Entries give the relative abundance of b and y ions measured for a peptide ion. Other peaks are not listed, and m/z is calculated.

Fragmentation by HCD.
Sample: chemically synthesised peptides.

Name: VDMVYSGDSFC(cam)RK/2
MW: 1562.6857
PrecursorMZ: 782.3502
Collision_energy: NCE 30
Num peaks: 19
215.103 173 b2
303.214 27 y2
346.143 733 b3
435.200 27 y7++
445.212 186 b4
463.245 40 y3
478.716 67 y8++
560.248 240 y9++
608.275 27 b5
609.782 160 y10++
675.302 320 y11++
697.345 253 y5
732.816 146 y12++
812.372 67 y6
869.393 306 y7
956.425 693 y8
1119.489 999 y9
1218.557 173 y10
1349.598 40 y11

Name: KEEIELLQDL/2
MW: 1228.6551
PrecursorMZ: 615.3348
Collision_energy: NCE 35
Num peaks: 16
132.102 569 y1
247.129 769 y2
258.145 130 b2
315.161 20 b5++
371.703 20 b6++
375.187 180 y3
387.187 150 b3
428.245 10 b7++
488.271 30 y4
500.271 250 b4
549.787 10 b9++
629.314 430 b5
742.398 999 b6
855.482 430 b7
983.541 100 b8
1098.568 110 b9

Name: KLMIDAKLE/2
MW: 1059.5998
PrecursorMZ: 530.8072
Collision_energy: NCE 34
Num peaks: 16
148.060 471 y1
242.186 128 b2
261.145 214 y2
373.227 57 b3
389.239 114 y3
457.281 71 b8++
460.277 100 y4
486.311 57 b4
575.304 86 y5
601.338 57 b5
672.375 243 b6
688.388 86 y6
800.470 143 b7
819.428 157 y7
913.554 29 b8
932.512 999 y8

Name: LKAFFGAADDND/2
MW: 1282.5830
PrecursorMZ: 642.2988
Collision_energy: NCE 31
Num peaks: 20
134.045 311 y1
242.186 821 b2
248.088 833 y2
313.223 377 b3
363.115 200 y3
368.213 55 b7++
460.292 488 b4
461.245 166 b9++
478.142 166 y4
518.759 333 b10++
549.179 255 y5
607.360 699 b5
664.382 311 b6
677.237 233 y7
735.419 999 b7
806.456 721 b8
921.483 621 b9
1036.510 766 b10
1150.553 55 b11
1170.506 111 y11

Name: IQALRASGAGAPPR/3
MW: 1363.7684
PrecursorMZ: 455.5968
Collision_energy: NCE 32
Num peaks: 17
175.119 40 y1
185.116 20 y3++
242.150 60 b2
272.172 20 y2
313.187 20 b3
369.224 110 y3
470.260 20 y10++
497.283 80 y5
526.802 90 y11++
562.320 999 y12++
568.320 20 y6
625.342 30 y7
626.349 589 y13++
712.374 30 y8
783.411 50 y9
797.463 10 b8
925.521 20 b10

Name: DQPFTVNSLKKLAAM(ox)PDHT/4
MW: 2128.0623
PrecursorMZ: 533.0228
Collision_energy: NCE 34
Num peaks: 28
120.066 190 y1
129.066 150 y2++
235.106 30 y4++
244.093 999 b2
257.124 270 y2
308.623 10 y5++
344.142 10 y6++
372.151 20 y3
414.229 10 y11+++
469.204 310 y4
481.254 30 y13+++
500.250 90 y9++
514.277 80 y14+++
547.959 130 y15+++
564.298 50 y10++
596.982 110 y16+++
616.240 50 y5
620.840 20 y11++
629.333 360 y17+++
687.277 70 y6
721.377 130 y13++
758.314 90 y7
770.911 100 y14++
821.435 260 y15++
871.398 70 y8
894.969 130 y16++
999.493 30 y9
1127.588 10 y10

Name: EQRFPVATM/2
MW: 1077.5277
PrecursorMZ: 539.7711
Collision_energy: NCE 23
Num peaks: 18
150.058 659 y1
251.106 999 y2
258.108 30 b2
322.143 240 y3
329.669 40 b5++
379.203 50 b6++
414.210 50 b3
414.722 140 b7++
465.246 639 b8++
475.250 30 y8++
518.264 180 y5
561.278 140 b4
658.331 20 b5
665.333 30 y6
757.399 559 b6
821.434 80 y7
828.436 979 b7
929.484 400 b8

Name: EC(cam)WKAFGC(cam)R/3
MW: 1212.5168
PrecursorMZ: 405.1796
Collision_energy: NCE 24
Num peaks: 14
175.119 60 y1
196.589 40 y3++
270.123 90 y4++
290.081 40 b2
305.642 10 y5++
335.150 80 y2
369.689 430 y6++
392.171 999 y3
462.729 490 y7++
539.240 470 y4
542.744 160 y8++
610.277 559 y5
675.292 10 b5
738.372 90 y6

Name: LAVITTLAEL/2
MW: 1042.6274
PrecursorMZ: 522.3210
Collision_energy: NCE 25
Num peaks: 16
132.102 999 y1
185.128 280 b2
261.145 280 y2
284.197 370 b3
332.182 140 y3
397.281 130 b4
445.266 70 y4
498.329 70 b5
546.313 60 y5
599.376 240 b6
647.361 140 y6
712.460 180 b7
760.445 50 y7
783.497 260 b8
859.513 30 y8
912.540 220 b9

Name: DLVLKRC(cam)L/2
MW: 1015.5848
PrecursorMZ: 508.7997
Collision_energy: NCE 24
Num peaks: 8
229.118 666 b2
328.187 500 b3
394.744 833 y6++
448.234 166 y3
451.286 833 y7++
576.329 500 y4
689.413 999 y5
788.481 500 y6

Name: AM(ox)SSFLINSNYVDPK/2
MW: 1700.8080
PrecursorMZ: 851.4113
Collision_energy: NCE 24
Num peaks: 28
147.113 20 y1
219.080 360 b2
244.166 999 y2
306.112 160 b3
359.193 300 y3
393.144 90 b4
458.261 90 y4
540.212 120 b5
621.324 80 y5
653.296 270 b6
655.343 10 y11++
735.367 90 y6
742.375 30 y13++
766.380 240 b7
815.893 30 y14++
822.399 230 y7
880.423 60 b8
936.442 899 y8
967.455 20 b9
1049.526 679 y9
1081.498 30 b10
1162.610 450 y10
1244.562 50 b11
1309.679 220 y11
1343.630 70 b12
1396.711 120 y12
1458.657 210 b13
1483.743 310 y13